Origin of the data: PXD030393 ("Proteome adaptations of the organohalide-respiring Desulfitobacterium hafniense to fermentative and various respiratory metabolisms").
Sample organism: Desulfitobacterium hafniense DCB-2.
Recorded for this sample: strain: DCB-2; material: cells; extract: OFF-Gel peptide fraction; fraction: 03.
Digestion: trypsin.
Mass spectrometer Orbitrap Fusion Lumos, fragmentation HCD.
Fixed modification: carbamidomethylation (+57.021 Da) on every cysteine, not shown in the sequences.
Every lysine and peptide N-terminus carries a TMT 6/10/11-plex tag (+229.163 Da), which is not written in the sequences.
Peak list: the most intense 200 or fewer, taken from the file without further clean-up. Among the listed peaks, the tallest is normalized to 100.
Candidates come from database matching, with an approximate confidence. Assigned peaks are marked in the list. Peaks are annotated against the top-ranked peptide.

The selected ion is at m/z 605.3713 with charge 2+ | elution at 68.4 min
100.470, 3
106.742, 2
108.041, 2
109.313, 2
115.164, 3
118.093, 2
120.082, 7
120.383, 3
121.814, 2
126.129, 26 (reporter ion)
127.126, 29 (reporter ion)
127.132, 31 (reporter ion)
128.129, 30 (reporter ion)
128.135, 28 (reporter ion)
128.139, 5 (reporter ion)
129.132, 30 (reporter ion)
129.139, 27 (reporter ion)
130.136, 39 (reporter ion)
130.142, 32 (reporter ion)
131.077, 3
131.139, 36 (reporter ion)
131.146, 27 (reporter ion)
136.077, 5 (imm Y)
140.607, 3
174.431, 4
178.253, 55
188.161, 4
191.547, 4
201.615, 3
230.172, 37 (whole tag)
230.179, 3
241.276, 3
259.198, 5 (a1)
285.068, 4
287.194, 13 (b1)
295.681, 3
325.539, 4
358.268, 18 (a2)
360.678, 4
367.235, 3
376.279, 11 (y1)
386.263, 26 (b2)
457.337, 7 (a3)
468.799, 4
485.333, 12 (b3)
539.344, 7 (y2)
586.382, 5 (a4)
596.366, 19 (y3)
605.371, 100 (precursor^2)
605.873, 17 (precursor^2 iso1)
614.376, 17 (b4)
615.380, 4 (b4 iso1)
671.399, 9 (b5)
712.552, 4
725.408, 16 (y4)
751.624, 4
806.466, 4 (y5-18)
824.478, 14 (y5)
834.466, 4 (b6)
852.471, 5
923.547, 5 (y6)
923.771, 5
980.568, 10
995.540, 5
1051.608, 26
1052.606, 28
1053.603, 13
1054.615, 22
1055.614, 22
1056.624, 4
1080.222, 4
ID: GVVEGYK (high)
Modified residues: only the fixed ones
Chemical formula: C50[13C]8H94N10[15N]2O15
Explained intensity: 71%
Organism: Desulfitobacterium hafniense
Measured neutral mass: 1208.728 Da
Order taken from the database: none